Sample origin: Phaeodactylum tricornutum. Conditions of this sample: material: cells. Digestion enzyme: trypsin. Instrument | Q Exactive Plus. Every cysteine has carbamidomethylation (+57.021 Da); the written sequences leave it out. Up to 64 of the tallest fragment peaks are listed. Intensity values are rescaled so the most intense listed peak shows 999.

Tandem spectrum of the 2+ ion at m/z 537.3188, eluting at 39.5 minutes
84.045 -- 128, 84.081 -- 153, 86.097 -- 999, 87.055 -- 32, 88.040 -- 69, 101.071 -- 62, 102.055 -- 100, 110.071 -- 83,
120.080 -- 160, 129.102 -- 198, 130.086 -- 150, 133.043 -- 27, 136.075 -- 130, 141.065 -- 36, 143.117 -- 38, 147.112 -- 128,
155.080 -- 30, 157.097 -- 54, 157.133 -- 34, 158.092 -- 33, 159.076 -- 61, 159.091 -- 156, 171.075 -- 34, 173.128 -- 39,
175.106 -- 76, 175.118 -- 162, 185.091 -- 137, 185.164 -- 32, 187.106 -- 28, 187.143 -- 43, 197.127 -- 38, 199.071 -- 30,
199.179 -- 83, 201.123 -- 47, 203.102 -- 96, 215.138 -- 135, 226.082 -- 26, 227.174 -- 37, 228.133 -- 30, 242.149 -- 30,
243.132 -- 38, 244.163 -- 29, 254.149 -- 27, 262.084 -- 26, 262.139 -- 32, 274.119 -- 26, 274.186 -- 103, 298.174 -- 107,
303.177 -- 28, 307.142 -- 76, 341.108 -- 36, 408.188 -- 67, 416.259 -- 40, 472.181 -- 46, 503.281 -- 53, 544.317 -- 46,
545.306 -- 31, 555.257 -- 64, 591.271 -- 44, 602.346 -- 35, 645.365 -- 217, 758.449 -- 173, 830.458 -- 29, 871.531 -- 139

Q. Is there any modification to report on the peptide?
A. No, nothing to report.

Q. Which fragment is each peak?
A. 175.12 y1 | 303.18 y2 | 416.26 y3 | 544.32 y4 | 645.37 y5 | 758.45 y6 | 871.53 y7 | 203.10 b2 | 158.09 y1-NH3 | 185.09 b2-H2O | 298.17 b3-H2O | 175.11 a2 | 187.14 int. TL-CO | 197.13 int. TL-H2O | 199.18 int. LL-CO | 215.14 int. TL | 227.17 int. LL | 242.15 int. QL | 84.05 Imm-Q-NH3 | 86.10 Imm-L/I | 101.07 Imm-Q

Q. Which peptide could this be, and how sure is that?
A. TTLLTQLQR
Confidence: 99%

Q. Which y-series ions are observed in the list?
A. y1, y2, y3, y4, y5, y6 and y7.

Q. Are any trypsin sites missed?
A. None.